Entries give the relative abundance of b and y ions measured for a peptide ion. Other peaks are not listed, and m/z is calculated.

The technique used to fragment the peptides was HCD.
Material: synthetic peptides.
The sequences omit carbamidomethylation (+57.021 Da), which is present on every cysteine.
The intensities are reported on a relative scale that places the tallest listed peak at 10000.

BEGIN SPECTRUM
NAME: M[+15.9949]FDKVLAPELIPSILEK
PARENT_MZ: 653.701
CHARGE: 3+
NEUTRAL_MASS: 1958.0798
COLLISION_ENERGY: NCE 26
mass | height | assignment
686.408 | 10000 | y6
569.840 | 4526 | y10++
821.423 | 3962 | b7
580.805 | 2366 | b10++
524.263 | 2170 | b9++
343.708 | 1925 | y6++
799.492 | 1677 | y7
1160.602 | 1615 | b10
1047.518 | 1510 | b9
912.576 | 1263 | y8
750.385 | 751 | b6
1138.672 | 747 | y10
1041.619 | 526 | y9
411.215 | 488 | b7++
605.358 | 384 | y11++
637.301 | 381 | b5
400.250 | 373 | y7++
459.741 | 330 | b8++
1273.686 | 323 | b11
147.113 | 284 | y1
589.356 | 270 | y5
389.239 | 196 | y3
295.111 | 150 | b2
276.155 | 150 | y2
832.995 | 79 | y15++
906.994 | 78 | b16++
410.138 | 73 | b3
375.696 | 60 | b6++
538.233 | 54 | b4
END SPECTRUM

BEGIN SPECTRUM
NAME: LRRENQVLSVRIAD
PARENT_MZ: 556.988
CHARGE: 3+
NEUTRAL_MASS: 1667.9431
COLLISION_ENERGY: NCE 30
mass | height | assignment
773.452 | 10000 | y7
660.367 | 9653 | y6
335.193 | 5576 | b5++
278.172 | 3835 | b4++
205.082 | 3748 | y2
134.045 | 3581 | y1
399.222 | 3460 | b6++
448.757 | 3414 | b7++
548.815 | 2511 | b9++
505.299 | 2411 | b8++
872.520 | 2146 | y8
573.336 | 1789 | y5
1114.621 | 1605 | y10
598.349 | 1485 | b10++
700.386 | 1356 | y12++
474.267 | 1032 | y4
387.229 | 867 | y7++
213.650 | 748 | b3++
END SPECTRUM

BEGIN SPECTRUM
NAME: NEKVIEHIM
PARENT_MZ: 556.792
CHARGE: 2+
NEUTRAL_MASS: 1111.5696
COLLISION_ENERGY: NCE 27
mass | height | assignment
425.725 | 10000 | b7++
482.267 | 3850 | b8++
850.442 | 3696 | b7
741.396 | 2405 | y6
642.328 | 2118 | y5
869.491 | 1906 | y7
435.249 | 1899 | y7++
263.142 | 1730 | y2
244.093 | 1722 | b2
471.256 | 1375 | b4
713.383 | 1348 | b6
529.244 | 1276 | y4
400.201 | 1099 | y3
499.771 | 973 | y8++
150.058 | 960 | y1
372.188 | 519 | b3
END SPECTRUM

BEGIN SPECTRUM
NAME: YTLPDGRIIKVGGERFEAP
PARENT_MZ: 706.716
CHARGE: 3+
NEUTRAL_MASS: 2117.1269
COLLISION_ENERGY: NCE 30
mass | height | assignment
870.973 | 10000 | y16++
764.933 | 2400 | y14++
927.515 | 2009 | y17++
265.118 | 1788 | b2
862.405 | 1432 | y8
116.071 | 1063 | y1
978.039 | 829 | y18++
961.474 | 653 | y9
1002.039 | 623 | b18++
822.447 | 486 | y15++
628.872 | 421 | b11++
187.108 | 377 | y2
END SPECTRUM

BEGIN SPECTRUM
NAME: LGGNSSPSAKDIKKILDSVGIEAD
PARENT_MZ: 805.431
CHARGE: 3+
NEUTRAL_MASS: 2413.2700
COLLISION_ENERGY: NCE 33
mass | height | assignment
984.542 | 10000 | b20++
134.045 | 8447 | y1
205.082 | 7046 | y2
171.113 | 5034 | b2
1041.084 | 4021 | b21++
956.031 | 3918 | b19++
1105.605 | 3276 | b22++
1014.485 | 2205 | b11
334.124 | 1588 | y3
228.134 | 1368 | b3
906.497 | 1282 | b18++
748.925 | 1120 | b15++
342.177 | 1028 | b4
950.025 | 981 | y18++
993.541 | 957 | y19++
429.209 | 844 | b5
516.241 | 729 | b6
END SPECTRUM